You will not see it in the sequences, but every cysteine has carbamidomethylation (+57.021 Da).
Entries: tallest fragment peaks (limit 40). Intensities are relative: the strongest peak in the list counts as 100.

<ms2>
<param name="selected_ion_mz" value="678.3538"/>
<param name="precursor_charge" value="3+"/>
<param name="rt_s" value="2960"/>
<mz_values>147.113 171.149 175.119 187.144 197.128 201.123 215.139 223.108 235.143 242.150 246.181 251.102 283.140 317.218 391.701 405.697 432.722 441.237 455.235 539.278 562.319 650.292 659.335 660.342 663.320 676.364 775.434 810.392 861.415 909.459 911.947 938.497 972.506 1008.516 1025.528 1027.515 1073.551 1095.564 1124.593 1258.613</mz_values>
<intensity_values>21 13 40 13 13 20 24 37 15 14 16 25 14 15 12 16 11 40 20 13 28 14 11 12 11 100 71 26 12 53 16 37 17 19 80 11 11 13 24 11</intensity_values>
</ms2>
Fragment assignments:
ion	m/z
y1	147.113
y2	246.181
y3	317.218
y6	562.319
y7	676.364
y8	775.434
y9	938.497
y10	1025.528
y11	1124.593
b6	663.320
b7	810.392
b7++	405.697
b8	909.459
b8++	455.235
b9	1008.516
b10	1095.564
b11	1258.613
y7-NH3	659.335
b10-H2O++	539.278
internal SY-CO	223.108
internal AAV	242.150
internal SY	251.102
internal PNA	283.140
Proposed peptide: DKHPNAFVVSYVNSSAAVK (secure)
Monoisotopic mass: 2032.0378 Da
Precursor error: +0.9 ppm
Matched intensity: 70%
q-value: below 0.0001
Taxon: Myxococcus xanthus
Neutral mass: 2032.040 Da
Stretches of unproven order: D1-A6, S14-A16

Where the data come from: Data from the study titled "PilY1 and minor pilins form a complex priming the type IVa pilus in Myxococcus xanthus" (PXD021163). Material from Myxococcus xanthus DK 1622 was analysed. Conditions of this sample: strain: DK1622 derivative. Proteolysis: trypsin. Mass spectrometer: Q Exactive.